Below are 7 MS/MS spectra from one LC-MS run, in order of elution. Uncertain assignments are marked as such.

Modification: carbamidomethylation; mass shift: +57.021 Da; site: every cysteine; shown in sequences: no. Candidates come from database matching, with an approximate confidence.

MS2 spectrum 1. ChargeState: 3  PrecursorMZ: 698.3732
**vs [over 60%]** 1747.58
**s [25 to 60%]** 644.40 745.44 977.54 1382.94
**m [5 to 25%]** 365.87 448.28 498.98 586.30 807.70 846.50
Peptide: KVQSVGEKMEMTTPVITSK
Match probability: 0.90
Other candidates: nothing close
Residues whose order the peaks leave open: K1-E10, P14-V15, I16-K19
Assignments: y4 (448.28); y6 (644.40); y7 (745.44); y8 (846.50); y9 (977.54)

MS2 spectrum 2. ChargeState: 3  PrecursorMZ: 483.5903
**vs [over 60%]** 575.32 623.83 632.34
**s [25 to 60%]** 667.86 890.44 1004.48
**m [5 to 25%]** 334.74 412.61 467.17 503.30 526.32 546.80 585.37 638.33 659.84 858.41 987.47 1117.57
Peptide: GGANGSLRFEAELK
Match probability: 0.90
Other candidates: nothing close
Residues whose order the peaks leave open: L7-K14
Assignments: y8^2 (503.30); y9^2 (546.80); y10^2 (575.32); y11^2 (632.34); y12^2 (667.86); y11-NH3^2 (623.83)

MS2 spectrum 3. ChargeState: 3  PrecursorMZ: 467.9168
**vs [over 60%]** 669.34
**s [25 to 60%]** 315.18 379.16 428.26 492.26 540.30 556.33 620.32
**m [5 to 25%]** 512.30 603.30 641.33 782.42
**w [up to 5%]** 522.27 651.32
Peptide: HAIFAEIQLGM[+15.9949]R
Match probability: 0.90
Other candidates: nothing close
Residues whose order the peaks leave open: H1-A5, L9-R12
Assignments: y4 (492.26); y5 (620.32); b5 (540.30); b6 (669.34); b7 (782.42); y3-CH4SO (315.18); y4-CH4SO (428.26); y5-NH3 (603.30); b5-H2O (522.27); b6-H2O (651.32); a5 (512.30)

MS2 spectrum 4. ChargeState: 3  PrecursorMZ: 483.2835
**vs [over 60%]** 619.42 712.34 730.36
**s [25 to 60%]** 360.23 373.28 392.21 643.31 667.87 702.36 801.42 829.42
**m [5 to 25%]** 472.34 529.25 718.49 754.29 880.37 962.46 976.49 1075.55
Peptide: ISRGDGGSVFVLIK
Match probability: 0.90
Other candidates: nothing close
Residues whose order the peaks leave open: S2-G7, L12-K14
Assignments: y3 (373.28); y4 (472.34); y5 (619.42); y6 (718.49); y13^2 (667.87); b7 (643.31); b8 (730.36); b9 (829.42); b10 (976.49); b11 (1075.55); b8-H2O (712.34); a8 (702.36); a9 (801.42)

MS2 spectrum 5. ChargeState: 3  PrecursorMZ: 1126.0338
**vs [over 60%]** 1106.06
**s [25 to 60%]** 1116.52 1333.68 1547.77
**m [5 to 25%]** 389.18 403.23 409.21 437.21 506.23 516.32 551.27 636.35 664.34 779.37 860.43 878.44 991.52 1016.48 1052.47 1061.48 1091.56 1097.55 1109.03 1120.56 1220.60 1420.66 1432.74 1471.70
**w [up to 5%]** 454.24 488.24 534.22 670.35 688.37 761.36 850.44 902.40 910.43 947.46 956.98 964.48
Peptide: no reliable match

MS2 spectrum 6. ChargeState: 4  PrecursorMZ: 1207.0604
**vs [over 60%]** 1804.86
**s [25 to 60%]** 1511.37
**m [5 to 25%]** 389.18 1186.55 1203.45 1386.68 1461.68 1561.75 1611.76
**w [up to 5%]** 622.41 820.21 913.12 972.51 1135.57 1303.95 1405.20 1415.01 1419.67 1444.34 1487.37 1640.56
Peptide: unknown

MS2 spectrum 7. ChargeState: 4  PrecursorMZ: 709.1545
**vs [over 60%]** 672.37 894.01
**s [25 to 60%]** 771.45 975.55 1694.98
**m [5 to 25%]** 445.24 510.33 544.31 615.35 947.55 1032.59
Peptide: FLKPSVAGFLLQKELDYLVGAVSNPK
Match probability: 0.90
Other candidates: nothing close
Residues whose order the peaks leave open: F1-F9, L10-D16, S23-K26
Assignments: y4 (445.24); y5 (544.31); y6 (615.35); y7 (672.37); y8 (771.45); b9 (947.55); b16^2 (894.01); b17^2 (975.55)

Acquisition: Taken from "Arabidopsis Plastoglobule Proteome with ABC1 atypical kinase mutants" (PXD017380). Organism of origin: Arabidopsis thaliana. The sample: strain: Col-0; time: 2.5 weeks growth; medium: soil, 16 hour photoperiod. The peptides come from proteins digested with trypsin. The measurements were made on Q Exactive.